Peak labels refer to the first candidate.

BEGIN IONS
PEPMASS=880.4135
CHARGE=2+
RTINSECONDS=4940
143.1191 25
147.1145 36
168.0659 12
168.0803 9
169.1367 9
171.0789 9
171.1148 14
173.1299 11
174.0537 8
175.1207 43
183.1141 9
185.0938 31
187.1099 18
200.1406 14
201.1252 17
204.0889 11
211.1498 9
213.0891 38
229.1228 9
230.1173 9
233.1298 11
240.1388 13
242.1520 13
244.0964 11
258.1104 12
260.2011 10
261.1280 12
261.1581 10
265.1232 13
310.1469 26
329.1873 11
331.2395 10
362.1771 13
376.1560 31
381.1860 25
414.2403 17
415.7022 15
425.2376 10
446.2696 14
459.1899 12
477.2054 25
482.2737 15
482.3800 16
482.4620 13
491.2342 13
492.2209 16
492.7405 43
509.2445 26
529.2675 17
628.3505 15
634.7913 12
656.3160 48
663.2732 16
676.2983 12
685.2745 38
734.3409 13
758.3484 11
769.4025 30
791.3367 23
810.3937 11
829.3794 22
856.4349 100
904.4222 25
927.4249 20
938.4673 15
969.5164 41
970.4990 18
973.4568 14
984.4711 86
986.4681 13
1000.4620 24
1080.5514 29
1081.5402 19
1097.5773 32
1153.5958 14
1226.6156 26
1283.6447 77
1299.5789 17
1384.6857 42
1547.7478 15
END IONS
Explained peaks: 856.4349 (y7), 1283.6447 (y11), 656.3160 (y5), 1384.6857 (y12), 969.5164 (y8), 213.0891 (b2), 147.1145 (y1), 1097.5773 (y9), 185.0938 (a2), 376.1560 (b3), 769.4025 (y6), 1080.5514 (y9-NH3), 310.1469 (y2), 1226.6156 (y10), 509.2445 (y4), 477.2054 (b4), 904.4222 (b8), 381.1860 (y3), 791.3367 (b7), 201.1252 (int IS), 492.2209 (y4-NH3), 663.2732 (b6), 1547.7478 (y13), 242.1520 (int QI), 491.2342 (y4-H2O), 362.1771 (int PYT), 265.1232 (int YT), 459.1899 (b4-H2O), 676.2983 (int PYTGEQ), 258.1104 (int EQ), 261.1280 (int PY), 173.1299 (int IS-CO), 233.1298 (int PY-CO), 329.1873 (int QIS), 230.1173 (int EQ-CO), 183.1141 (int IS-H2O)
Top hit: DPYTGEQISLFQAM(diox)K
Estimated probability: 0.90
Also possible: none close
Modifications: dioxidation on M14
Formula: C77H118N18O27S
Monoisotopic mass: 1758.8135 Da
Precursor error: -0.6 ppm
Bonds covered: 13 of 14
Observed mass: 1758.812 Da
Residues the ladder does not order: D1-P2

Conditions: Sampled organism(s): Sus scrofa. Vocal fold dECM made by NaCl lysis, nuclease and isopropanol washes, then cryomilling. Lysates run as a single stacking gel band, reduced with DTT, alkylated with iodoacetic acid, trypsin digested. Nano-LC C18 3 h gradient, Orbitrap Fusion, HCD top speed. Experimental condition: material: small intestinal submucosa; treatment: decellularized (commercial). Peptides were produced with trypsin as the protease. Acquired on Orbitrap Fusion.